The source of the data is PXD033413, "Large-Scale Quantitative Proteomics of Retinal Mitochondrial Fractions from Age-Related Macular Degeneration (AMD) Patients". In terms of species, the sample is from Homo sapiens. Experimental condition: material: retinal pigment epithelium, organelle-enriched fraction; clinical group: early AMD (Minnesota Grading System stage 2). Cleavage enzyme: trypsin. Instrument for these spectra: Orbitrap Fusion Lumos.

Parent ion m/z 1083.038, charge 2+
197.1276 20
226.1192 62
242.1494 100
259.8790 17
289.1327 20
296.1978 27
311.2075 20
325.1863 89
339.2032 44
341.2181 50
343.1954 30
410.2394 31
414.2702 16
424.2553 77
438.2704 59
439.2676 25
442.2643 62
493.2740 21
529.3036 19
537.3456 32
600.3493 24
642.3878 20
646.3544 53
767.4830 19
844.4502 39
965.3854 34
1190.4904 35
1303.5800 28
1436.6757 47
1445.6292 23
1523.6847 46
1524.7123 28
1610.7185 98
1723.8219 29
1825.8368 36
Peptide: GAIVTISSGSC[Carbamidomethyl]C[Carbamidomethyl]KPTPQLAAF
Estimated confidence: 90%
Next best: nothing close
Modified residues: carbamidomethylation on C11 and carbamidomethylation on C12; Chemical formula: C93H153N25O30S2; Calculated mass: 2164.0657 Da; Explained intensity: 60%; Bond coverage: 8 of 20; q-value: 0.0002; From protein: Inactive hydroxysteroid dehydrogenase-like protein 1 (HSDL1, Q3SXM5); Taxon: Homo sapiens; Measured neutral mass: 2164.061 Da; Cleavage: one end was not made by the enzyme
Peak labels: y6 = 646.3544, y8 = 844.4502, y13 = 1436.6757, y14 = 1523.6847, y15 = 1610.7185, y16 = 1723.8219, b3 = 242.1494, b4 = 341.2181, b5 = 442.2643, b7 = 642.3878, b5-H2O = 424.2553, b6-H2O = 537.3456, a5 = 414.2702, int PQ = 226.1192, int C[Carbamidomethyl]K = 289.1327, int PQL = 339.2032, int PQLA = 410.2394